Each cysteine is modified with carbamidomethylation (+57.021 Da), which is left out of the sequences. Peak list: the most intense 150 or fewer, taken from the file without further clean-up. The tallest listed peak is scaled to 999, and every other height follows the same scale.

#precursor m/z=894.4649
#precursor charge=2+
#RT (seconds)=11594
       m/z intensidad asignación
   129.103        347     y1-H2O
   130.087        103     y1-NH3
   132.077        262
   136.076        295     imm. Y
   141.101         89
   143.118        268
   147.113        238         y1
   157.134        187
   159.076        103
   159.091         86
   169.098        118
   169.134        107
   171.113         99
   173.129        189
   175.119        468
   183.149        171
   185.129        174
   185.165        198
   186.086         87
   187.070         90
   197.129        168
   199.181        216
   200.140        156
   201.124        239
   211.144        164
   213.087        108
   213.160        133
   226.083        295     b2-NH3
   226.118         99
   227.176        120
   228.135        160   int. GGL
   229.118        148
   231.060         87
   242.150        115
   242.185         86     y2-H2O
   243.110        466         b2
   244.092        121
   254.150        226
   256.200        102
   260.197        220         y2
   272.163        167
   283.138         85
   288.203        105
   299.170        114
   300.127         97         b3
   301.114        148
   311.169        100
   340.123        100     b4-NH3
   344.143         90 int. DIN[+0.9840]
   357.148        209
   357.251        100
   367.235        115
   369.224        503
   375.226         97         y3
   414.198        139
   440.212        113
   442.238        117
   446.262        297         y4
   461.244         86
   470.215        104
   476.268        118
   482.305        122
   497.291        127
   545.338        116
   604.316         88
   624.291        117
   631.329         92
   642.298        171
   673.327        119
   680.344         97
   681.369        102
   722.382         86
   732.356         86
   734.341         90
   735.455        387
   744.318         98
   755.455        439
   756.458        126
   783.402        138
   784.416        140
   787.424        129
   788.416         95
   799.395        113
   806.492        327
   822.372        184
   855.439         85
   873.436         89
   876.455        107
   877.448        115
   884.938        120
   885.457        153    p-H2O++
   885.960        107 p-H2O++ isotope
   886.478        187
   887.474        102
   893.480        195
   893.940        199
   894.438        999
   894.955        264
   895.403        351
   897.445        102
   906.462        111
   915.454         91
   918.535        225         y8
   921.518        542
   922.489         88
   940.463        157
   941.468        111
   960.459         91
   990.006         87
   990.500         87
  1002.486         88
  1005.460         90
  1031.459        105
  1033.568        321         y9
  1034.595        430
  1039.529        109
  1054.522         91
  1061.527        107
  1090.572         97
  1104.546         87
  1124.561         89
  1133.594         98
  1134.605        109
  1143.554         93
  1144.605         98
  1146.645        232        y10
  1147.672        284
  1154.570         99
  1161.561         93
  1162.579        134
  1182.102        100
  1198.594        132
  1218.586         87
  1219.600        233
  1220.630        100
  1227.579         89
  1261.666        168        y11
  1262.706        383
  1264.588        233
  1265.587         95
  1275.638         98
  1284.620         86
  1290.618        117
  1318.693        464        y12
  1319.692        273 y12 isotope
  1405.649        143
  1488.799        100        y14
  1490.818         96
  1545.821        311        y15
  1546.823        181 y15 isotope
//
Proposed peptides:
1. NQGGLGDIN[+0.9840]YPLVADLK (firm)
Precursor error: +2.9 ppm; Backbone bonds with an ion: 11 of 16; Order not shown by the fragments: N1-Q2, G4-L5, Y10-V13

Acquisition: The sample: organism: Synechococcus; treatment: cyanophage infection. The peptides result from digestion with trypsin. Spectra were acquired by HCD fragmentation; the instrument was Q Exactive.